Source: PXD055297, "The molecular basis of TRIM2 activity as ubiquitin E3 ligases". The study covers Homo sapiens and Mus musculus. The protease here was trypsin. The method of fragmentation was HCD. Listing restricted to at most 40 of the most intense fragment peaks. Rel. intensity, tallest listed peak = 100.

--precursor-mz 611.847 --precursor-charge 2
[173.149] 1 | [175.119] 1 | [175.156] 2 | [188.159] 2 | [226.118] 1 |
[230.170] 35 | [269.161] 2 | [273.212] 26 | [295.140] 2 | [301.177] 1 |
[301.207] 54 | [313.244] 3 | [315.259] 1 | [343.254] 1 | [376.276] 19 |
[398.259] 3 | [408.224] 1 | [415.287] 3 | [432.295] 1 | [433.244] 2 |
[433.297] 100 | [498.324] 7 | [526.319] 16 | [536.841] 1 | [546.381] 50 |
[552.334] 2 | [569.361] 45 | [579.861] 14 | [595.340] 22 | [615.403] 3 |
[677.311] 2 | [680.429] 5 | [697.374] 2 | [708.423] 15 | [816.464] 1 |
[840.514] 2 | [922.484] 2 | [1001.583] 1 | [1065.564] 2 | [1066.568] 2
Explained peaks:
376.276,y1
433.297,y2
546.381,y3
697.374,y4
922.484,y6
301.207,b1
398.259,b2
526.319,b3
677.311,b4
415.287,y2-H2O
273.212,a1
498.324,a3
226.118,internal-PQ
230.170,cleaved tag
First choice: (tmt)-APQC(triox)LGK(tmt) (confidence 90%)
Modified residues: a TMT 6/10/11-plex tag on the N-terminus, trioxidation on C4 and a TMT 6/10/11-plex tag on K7
Elemental formula: C46[13C]8H93N11[15N]2O16S
Calculated monoisotopic mass: 1221.6793 Da
Intensity explained: 70%
Bonds covered: 6 of 6
Residues the ladder does not order: none